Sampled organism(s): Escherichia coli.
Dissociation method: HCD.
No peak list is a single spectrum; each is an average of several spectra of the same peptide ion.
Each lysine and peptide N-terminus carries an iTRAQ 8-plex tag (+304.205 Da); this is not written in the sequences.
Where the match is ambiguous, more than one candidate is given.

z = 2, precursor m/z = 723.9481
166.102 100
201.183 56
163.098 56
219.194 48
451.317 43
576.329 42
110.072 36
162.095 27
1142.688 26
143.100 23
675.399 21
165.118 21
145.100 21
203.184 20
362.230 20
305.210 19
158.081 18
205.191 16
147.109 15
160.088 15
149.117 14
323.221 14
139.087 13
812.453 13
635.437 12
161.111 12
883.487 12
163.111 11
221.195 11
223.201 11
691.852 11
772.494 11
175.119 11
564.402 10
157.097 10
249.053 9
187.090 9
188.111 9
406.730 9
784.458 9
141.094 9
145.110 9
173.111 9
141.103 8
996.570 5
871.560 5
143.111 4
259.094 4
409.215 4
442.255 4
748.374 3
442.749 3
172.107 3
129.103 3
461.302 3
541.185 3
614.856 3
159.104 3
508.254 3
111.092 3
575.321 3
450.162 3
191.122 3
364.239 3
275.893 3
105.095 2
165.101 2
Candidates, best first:
1. GVDVHALK | near certain
Modifications: only the fixed ones
Bonds covered: 7 of 7
Protein: Quinone-dependent D-lactate dehydrogenase (dld, P06149)
Organism: Escherichia coli
Residues whose order the peaks leave open: none
Ion assignments:
110.072: H immonium
305.210: intact tag
362.230: b1
406.730: b5²⁺
442.255: b6²⁺
451.317: y1
461.302: b2
564.402: y2
576.329: b3
635.437: y3
675.399: b4
772.494: y4
784.458: a5
812.453: b5
871.560: y5
883.487: b6
996.570: b7